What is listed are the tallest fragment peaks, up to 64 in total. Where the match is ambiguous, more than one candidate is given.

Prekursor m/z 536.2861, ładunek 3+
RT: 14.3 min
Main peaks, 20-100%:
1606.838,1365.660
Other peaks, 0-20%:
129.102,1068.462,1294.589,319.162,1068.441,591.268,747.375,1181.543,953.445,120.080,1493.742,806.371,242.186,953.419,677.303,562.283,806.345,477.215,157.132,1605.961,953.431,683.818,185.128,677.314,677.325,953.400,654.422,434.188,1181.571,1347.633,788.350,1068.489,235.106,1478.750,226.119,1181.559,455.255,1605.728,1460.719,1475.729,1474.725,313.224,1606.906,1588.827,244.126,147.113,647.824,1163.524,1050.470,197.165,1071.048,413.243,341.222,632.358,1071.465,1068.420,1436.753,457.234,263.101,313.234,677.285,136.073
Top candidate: LKALLDFEDKDGDK
Conf.: 99%
Other candidates: none
Theoretical neutral mass: 1605.8250 Da
Matched intensity: 75%
Bonds covered: 12 of 13
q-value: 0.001
Protein: Major vault protein (MVP, Q14764)
Location: 123-136
Taxon: Homo sapiens
Neutral mass: 1605.836 Da
Order taken from the database: G12-D13
What each peak is: 120.080 -> immonium F; 129.102 -> y1-H2O+; 147.113 -> y1+; 242.186 -> b2+; 244.126 -> y2-H2O+; 313.224 -> b3+; 319.162 -> y3+; 413.243 -> int ALLD; 434.188 -> y4+; 477.215 -> y8++; 562.283 -> y5+; 591.268 -> y10++; 647.824 -> y11++; 654.422 -> b6+; 677.314 -> y6+; 747.375 -> y13++; 788.350 -> y7-H2O+; 806.345 -> y7+; 953.419 -> y8+; 1068.441 -> y9+; 1163.524 -> y10-H2O+; 1181.543 -> y10+; 1294.589 -> y11+; 1347.633 -> y12-H2O+; 1365.660 -> y12+; 1460.719 -> b13+; 1475.729 -> y13-H2O+; 1493.742 -> y13+; 1606.838 -> precursor+

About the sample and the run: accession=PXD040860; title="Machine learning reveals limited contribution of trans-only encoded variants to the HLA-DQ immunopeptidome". Sample from Homo sapiens. Recorded for this sample: run type: fraction series; strain: IHW09061; material: HLA-homozygous B lymphoblastoid cells; medium: RPMI with 15% fetal bovine serum and sodium pyruvate; extract: HLA-DQ-bound peptides (SPVL3 antibody affinity eluate); fraction: RP-HPLC fraction 20. Enzyme: none (no digestion step). Analysis was carried out on TripleTOF 5600.